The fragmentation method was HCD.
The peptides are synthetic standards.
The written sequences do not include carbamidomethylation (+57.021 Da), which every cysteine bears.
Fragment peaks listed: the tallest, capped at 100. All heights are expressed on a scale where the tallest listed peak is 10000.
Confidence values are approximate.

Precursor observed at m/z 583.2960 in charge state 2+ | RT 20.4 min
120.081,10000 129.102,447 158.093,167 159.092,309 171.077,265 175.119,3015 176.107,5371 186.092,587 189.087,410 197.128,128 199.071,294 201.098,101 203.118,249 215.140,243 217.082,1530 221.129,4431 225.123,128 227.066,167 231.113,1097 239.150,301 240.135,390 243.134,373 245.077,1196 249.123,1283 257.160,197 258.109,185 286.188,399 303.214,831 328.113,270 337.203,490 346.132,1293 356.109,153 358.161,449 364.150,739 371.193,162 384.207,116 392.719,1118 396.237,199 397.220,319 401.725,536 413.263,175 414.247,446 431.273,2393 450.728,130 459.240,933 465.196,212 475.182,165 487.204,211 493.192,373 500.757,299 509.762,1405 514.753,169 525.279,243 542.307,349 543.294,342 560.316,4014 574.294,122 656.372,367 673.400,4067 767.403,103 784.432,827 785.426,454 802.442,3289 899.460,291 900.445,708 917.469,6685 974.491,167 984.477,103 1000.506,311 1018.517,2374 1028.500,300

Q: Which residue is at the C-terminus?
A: Arginine (R).

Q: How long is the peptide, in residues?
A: Residues: 9.

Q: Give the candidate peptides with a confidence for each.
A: FTDELEQKR
How sure: 99%
Not ruled out: none found

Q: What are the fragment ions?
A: F immonium 120.081; y1-NH3 158.093; y1 175.119; internal-TD-CO 189.087; internal-TD-H2O 199.071; internal-EL-CO 215.140; internal-TD 217.082; a2 221.129; internal-EL-H2O 225.123; internal-DE-H2O 227.066; b2-H2O 231.113; internal-EL 243.134; internal-DE 245.077; b2 249.123; internal-QK 257.160; internal-EQ 258.109; y2-NH3 286.188; y2 303.214; y5^2 337.203; internal-DEL 358.161; b3 364.150; internal-LEQ 371.193; y6-H2O^2 392.719; y6^2 401.725; y3-H2O 413.263; y3-NH3 414.247; y3 431.273; y7-NH3^2 450.728; y7^2 459.240; a4 465.196; b4-H2O 475.182; internal-DELE 487.204; b4 493.192; y8-H2O^2 500.757; y8^2 509.762; y4-H2O 542.307; y4-NH3 543.294; y4 560.316; prec-H2O^2 574.294; y5-NH3 656.372; y5 673.400; y6-H2O 784.432; y6 802.442; y7-H2O 899.460; y7-NH3 900.445; y7 917.469; y8-H2O 1000.506; y8 1018.517

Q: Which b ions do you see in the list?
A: b2, b3 and b4.

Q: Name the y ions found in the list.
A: y1, y2, y3, y4, y5, y6, y7 and y8.

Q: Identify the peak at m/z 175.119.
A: m/z: 175.119 | Ion: y1 | Description: the last residue (R), charge 1+

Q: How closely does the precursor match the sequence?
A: Since the calculated m/z is 583.2960, the error works out to 0.0 ppm.